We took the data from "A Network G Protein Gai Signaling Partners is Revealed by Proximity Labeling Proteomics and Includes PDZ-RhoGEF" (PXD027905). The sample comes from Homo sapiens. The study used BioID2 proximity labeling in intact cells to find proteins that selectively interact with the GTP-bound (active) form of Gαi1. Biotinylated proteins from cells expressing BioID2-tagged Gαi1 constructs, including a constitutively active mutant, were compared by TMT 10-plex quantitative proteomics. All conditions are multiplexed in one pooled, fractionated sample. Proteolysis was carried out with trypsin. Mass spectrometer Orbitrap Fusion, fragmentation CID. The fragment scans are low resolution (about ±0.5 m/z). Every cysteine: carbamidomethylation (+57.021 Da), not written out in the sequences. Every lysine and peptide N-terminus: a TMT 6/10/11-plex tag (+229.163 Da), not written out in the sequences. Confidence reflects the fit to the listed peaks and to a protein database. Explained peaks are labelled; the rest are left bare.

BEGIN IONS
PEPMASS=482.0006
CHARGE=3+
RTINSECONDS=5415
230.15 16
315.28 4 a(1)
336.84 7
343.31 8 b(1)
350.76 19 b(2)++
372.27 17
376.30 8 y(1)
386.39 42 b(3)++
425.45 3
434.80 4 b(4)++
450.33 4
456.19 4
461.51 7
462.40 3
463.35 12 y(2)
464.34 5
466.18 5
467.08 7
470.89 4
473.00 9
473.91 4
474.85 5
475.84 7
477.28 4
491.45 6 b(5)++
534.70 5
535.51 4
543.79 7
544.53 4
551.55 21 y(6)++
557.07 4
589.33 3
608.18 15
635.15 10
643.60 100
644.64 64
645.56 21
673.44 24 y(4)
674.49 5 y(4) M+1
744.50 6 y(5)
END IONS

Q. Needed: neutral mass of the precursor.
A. Computed: 1442.980 Da. Method: (m/z − 1.00728) × 3.

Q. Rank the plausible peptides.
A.
1. IKAPLSK (prob. 0.99)

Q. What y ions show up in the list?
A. y1, y2, y4, y5 and y6.

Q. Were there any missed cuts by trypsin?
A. 1: after K2.

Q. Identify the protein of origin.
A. 60S ribosomal export protein NMD3 (NMD3, Q96D46), residues 86 to 92.

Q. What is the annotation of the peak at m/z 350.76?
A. m/z 350.76 corresponds to b(2)++, i.e. the first 2 residues (IK), charge 2+.